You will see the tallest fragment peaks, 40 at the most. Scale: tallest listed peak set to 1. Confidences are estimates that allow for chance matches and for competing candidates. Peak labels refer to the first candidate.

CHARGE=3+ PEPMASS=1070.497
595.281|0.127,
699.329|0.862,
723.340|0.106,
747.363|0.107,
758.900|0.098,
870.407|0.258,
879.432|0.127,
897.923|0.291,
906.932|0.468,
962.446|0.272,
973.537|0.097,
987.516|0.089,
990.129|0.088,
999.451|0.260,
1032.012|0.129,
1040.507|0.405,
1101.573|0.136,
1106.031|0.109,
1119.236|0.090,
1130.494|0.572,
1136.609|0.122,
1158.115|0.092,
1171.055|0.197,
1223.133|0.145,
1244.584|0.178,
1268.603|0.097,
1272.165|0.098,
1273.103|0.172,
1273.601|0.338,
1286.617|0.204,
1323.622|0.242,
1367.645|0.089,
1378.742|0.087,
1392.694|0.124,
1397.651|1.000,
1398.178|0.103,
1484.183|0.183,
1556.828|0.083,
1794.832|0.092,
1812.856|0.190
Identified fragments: 595.281 (y5), 723.340 (y6), 870.407 (y7), 999.451 (y8), 1397.651 (y12), 699.329 (y12^2), 962.446 (y17^2), 1171.055 (y20^2), 1244.584 (y21^2), 1273.103 (y22^2), 1323.622 (y23^2), 1484.183 (y26^2), 1286.617 (b11), 1812.856 (b16), 906.932 (b16^2), 1040.507 (b19^2), 1106.031 (b20^2), 747.363 (y13-NH3^2), 1268.603 (b11-H2O), 1794.832 (b16-H2O), 897.923 (b16-H2O^2), 1273.601 (y22^2 M+1)
What it could be:
- EISSFTGFNFRPSDNLPGIMEFQSDFAR 0.90
Modified residues: none; Molecular formula: C144H209N37O45S; Explained intensity: 72%; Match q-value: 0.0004; Precursor neutral mass: 3208.469 Da; Order not shown by the fragments: E1-I2, S3-F5, N9-R11, P12-L16, P17-I19, S24-R28

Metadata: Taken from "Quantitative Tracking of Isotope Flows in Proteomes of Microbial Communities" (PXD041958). Sample conditions: organism: acid mine drainage microbial community; material: biofilm; time: time point 0; setting: laboratory bioreactor, 40 °C, aerobic. Proteolytic enzyme: trypsin. Instrument: LTQ Orbitrap Velos (fragmentation by CID).